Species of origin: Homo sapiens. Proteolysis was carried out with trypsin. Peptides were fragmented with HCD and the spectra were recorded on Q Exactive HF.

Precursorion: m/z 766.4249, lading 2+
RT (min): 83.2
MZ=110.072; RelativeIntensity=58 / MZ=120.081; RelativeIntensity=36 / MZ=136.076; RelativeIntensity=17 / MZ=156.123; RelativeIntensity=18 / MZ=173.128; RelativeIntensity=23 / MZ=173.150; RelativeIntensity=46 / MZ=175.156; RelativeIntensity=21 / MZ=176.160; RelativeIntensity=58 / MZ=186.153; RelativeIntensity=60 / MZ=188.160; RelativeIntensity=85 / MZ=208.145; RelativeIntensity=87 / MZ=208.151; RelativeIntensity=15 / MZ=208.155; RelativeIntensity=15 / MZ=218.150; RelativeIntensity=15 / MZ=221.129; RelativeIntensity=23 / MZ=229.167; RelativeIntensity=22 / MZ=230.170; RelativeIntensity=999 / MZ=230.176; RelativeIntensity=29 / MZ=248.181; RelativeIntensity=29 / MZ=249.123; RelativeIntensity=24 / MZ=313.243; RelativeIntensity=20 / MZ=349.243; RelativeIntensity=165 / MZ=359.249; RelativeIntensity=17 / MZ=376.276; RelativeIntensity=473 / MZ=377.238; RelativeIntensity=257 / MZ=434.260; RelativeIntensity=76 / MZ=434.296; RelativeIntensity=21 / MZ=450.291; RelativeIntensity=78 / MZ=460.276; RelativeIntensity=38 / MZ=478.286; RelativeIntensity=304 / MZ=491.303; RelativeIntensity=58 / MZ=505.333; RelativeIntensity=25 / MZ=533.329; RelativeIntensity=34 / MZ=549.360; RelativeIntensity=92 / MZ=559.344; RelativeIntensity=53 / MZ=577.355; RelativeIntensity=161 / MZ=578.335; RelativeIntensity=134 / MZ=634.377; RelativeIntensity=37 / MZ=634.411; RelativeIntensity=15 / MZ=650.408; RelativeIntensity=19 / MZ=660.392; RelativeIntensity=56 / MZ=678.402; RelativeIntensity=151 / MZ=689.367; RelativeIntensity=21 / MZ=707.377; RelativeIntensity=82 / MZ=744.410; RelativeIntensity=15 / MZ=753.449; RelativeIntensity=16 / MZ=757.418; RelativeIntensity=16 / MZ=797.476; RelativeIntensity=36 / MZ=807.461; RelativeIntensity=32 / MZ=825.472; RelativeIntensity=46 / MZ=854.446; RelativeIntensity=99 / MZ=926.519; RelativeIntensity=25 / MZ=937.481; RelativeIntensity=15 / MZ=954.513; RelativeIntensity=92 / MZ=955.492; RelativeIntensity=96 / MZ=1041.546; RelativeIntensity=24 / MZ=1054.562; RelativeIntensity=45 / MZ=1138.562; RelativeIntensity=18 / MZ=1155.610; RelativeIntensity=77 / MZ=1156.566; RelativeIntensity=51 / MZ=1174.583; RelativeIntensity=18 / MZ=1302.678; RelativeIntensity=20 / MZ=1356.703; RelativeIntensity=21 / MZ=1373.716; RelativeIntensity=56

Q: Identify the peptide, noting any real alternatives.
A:
- (+229.16)-FTVTFESDK(+229.16) (very high, 99%)

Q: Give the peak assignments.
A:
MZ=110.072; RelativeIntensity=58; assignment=unknown / MZ=120.081; RelativeIntensity=36; assignment=immonium F / MZ=136.076; RelativeIntensity=17; assignment=unknown / MZ=156.123; RelativeIntensity=18; assignment=unknown / MZ=173.128; RelativeIntensity=23; assignment=unknown / MZ=173.150; RelativeIntensity=46; assignment=unknown / MZ=175.156; RelativeIntensity=21; assignment=unknown / MZ=176.160; RelativeIntensity=58; assignment=unknown / MZ=186.153; RelativeIntensity=60; assignment=unknown / MZ=188.160; RelativeIntensity=85; assignment=unknown / MZ=208.145; RelativeIntensity=87; assignment=unknown / MZ=208.151; RelativeIntensity=15; assignment=unknown / MZ=208.155; RelativeIntensity=15; assignment=unknown / MZ=218.150; RelativeIntensity=15; assignment=unknown / MZ=221.129; RelativeIntensity=23; assignment=int TF-28 / MZ=229.167; RelativeIntensity=22; assignment=unknown / MZ=230.170; RelativeIntensity=999; assignment=intact tag / MZ=230.176; RelativeIntensity=29; assignment=unknown / MZ=248.181; RelativeIntensity=29; assignment=unknown / MZ=249.123; RelativeIntensity=24; assignment=int TF / MZ=313.243; RelativeIntensity=20; assignment=unknown / MZ=349.243; RelativeIntensity=165; assignment=a(1) / MZ=359.249; RelativeIntensity=17; assignment=y(1)-17 / MZ=376.276; RelativeIntensity=473; assignment=y(1) / MZ=377.238; RelativeIntensity=257; assignment=b(1) / MZ=434.260; RelativeIntensity=76; assignment=unknown / MZ=434.296; RelativeIntensity=21; assignment=unknown / MZ=450.291; RelativeIntensity=78; assignment=a(2) / MZ=460.276; RelativeIntensity=38; assignment=b(2)-18 / MZ=478.286; RelativeIntensity=304; assignment=b(2) / MZ=491.303; RelativeIntensity=58; assignment=y(2) / MZ=505.333; RelativeIntensity=25; assignment=unknown / MZ=533.329; RelativeIntensity=34; assignment=unknown / MZ=549.360; RelativeIntensity=92; assignment=a(3) / MZ=559.344; RelativeIntensity=53; assignment=b(3)-18 / MZ=577.355; RelativeIntensity=161; assignment=b(3) / MZ=578.335; RelativeIntensity=134; assignment=y(3) / MZ=634.377; RelativeIntensity=37; assignment=unknown / MZ=634.411; RelativeIntensity=15; assignment=unknown / MZ=650.408; RelativeIntensity=19; assignment=a(4) / MZ=660.392; RelativeIntensity=56; assignment=b(4)-18 / MZ=678.402; RelativeIntensity=151; assignment=b(4) / MZ=689.367; RelativeIntensity=21; assignment=y(4)-18 / MZ=707.377; RelativeIntensity=82; assignment=y(4) / MZ=744.410; RelativeIntensity=15; assignment=unknown / MZ=753.449; RelativeIntensity=16; assignment=unknown / MZ=757.418; RelativeIntensity=16; assignment=prec-18^2 / MZ=797.476; RelativeIntensity=36; assignment=a(5) / MZ=807.461; RelativeIntensity=32; assignment=b(5)-18 / MZ=825.472; RelativeIntensity=46; assignment=b(5) / MZ=854.446; RelativeIntensity=99; assignment=y(5) / MZ=926.519; RelativeIntensity=25; assignment=a(6) / MZ=937.481; RelativeIntensity=15; assignment=y(6)-18 / MZ=954.513; RelativeIntensity=92; assignment=b(6) / MZ=955.492; RelativeIntensity=96; assignment=y(6) / MZ=1041.546; RelativeIntensity=24; assignment=b(7) / MZ=1054.562; RelativeIntensity=45; assignment=y(7) / MZ=1138.562; RelativeIntensity=18; assignment=b(8)-18 / MZ=1155.610; RelativeIntensity=77; assignment=y(8) / MZ=1156.566; RelativeIntensity=51; assignment=b(8) / MZ=1174.583; RelativeIntensity=18; assignment=unknown / MZ=1302.678; RelativeIntensity=20; assignment=unknown / MZ=1356.703; RelativeIntensity=21; assignment=unknown / MZ=1373.716; RelativeIntensity=56; assignment=unknown

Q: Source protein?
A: Galectin-2 (LGALS2, P05162), residues 84 to 92.